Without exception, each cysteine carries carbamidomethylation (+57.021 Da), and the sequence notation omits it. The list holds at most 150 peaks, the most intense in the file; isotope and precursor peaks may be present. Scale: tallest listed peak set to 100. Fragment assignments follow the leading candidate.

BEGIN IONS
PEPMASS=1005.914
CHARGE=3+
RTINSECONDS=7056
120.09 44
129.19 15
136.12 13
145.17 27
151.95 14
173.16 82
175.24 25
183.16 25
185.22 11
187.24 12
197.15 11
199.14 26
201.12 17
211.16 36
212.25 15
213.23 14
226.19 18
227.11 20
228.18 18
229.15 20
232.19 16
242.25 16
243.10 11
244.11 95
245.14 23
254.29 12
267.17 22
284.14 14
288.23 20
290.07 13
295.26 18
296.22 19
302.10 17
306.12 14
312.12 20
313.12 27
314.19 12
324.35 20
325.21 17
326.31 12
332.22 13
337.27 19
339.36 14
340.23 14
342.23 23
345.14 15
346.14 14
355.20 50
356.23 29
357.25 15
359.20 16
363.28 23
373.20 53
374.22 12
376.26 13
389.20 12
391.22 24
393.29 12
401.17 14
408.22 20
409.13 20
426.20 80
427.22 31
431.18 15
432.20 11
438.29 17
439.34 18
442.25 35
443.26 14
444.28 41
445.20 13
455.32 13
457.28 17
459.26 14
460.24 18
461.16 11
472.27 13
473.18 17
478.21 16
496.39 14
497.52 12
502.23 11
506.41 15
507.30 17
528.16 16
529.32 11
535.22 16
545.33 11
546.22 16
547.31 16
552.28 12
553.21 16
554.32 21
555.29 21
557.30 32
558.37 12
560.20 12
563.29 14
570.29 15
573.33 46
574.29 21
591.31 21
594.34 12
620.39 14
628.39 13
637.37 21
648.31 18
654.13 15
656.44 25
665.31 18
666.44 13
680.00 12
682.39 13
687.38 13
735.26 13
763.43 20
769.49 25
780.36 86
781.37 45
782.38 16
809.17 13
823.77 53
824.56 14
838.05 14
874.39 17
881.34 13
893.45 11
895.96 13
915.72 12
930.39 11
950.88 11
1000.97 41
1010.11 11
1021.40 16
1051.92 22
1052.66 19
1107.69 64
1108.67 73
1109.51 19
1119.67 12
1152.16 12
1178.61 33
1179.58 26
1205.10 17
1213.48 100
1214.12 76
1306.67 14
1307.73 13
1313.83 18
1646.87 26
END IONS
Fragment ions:
120.09	immonium F
173.16	b2
175.24	y1
244.11	b3
355.20	y3-H2O
373.20	y3
374.22	y3 M+1
391.22	b4
426.20	y4-H2O
427.22	y4-H2O M+1
442.25	y8^2+
444.28	y4
445.20	y4 M+1
460.24	b5-H2O
478.21	b5
557.30	y5
558.37	y5 M+1
573.33	b6-H2O
574.29	b6-H2O M+1
591.31	b6
656.44	y6
769.49	y7
823.77	y15^2+
1107.69	y10
1178.61	y11
1179.58	y11 M+1
1213.48	y22^2+
Putative IDs:
1. TAAFSLPLLNNLDPELKAPQILVLAPTR: 99%
Molecular formula: C139H231N35O39; Theoretical neutral mass: 3014.7168 Da; Order not fixed by the main ion series: T1-A2, P7-D13, P14-K17, P19-Q20, P26-T27

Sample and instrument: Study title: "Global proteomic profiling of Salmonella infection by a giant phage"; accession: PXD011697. The origin of the sample is Salmonella phage SPN3US. Sample conditions: material: cells; medium: M9CA medium with glucose. Proteins were subjected to digestion with trypsin. MS used: Orbitrap Fusion Lumos. MS2 resolution: low (0.5 m/z tolerance).